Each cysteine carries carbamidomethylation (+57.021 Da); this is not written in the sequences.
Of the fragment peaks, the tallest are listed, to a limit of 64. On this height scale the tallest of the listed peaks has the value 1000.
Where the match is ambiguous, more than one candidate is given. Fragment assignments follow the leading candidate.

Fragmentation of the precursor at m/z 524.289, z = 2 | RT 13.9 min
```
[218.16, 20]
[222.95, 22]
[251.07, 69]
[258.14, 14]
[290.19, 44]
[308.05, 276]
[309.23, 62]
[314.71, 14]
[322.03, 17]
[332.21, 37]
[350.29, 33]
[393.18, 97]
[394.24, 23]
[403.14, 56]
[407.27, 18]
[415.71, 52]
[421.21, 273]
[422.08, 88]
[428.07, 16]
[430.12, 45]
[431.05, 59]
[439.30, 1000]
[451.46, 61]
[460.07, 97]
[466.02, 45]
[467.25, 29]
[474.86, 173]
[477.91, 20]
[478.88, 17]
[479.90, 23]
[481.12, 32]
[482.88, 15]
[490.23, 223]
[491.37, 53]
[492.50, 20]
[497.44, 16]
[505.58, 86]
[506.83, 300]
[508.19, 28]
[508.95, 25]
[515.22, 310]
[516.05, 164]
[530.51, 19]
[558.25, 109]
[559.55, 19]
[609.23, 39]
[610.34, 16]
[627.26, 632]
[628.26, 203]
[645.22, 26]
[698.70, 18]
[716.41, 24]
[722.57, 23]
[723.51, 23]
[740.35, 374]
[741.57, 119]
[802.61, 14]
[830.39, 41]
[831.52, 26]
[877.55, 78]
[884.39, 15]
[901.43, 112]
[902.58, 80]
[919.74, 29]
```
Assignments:
332.21,y3 +NAK
490.23,y5 +SA
627.26,y6 +H
740.35,y7 +L
877.55,y8 +H
439.30,y8++
474.86,y9++ +A
308.05,b3 +VAH
421.21,b4 +L
558.25,b5 +H
645.22,b6 +S
716.41,b7 +A
830.39,b8 +N
901.43,b9 +A
609.23,y6-H2O
290.19,b3-H2O
393.18,a4
515.22,precursor-H2O++
422.08,b4 isotope
491.37,y5 isotope
628.26,y6 isotope
831.52,b8 isotope
902.58,b9 isotope
Top candidate: VAHLHSANAK
Assignment confidence: 99%
PTMs: none
Calculated mass: 1046.5621 Da
Explained intensity: 71%
Backbone bonds with an ion: 9 of 9
Protein match: Thioredoxin (HNR31_001742, A0A7W0BXW1)
Residues: 83-92
Precursor neutral mass: 1046.563 Da
Residues whose order the peaks leave open: none

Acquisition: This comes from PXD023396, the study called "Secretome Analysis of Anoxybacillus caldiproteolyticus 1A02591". Derived from Thermaerobacillus caldiproteolyticus. Culture supernatant after 12 h at 55°C in casein medium; proteins precipitated with TCA/acetone, denatured in guanidine-HCl, reduced, alkylated, trypsin digested, ZipTip C18 desalted; LC-MS/MS on LTQ Orbitrap Elite. Recorded for this sample: strain: 1A02591; material: culture supernatant (secretome); medium: casein medium (0.3% casein, 0.2% yeast extract, artificial seawater, pH 7.5); time: 12 h growth at 55°C; extract: TCA/acetone precipitated proteins, trypsin digest; genome: JAEILW000000000. Protein digestion was performed with trypsin. Fragmentation was carried out by CID, with LTQ Orbitrap Elite as the instrument. The fragment scans are low resolution (about ±0.5 m/z).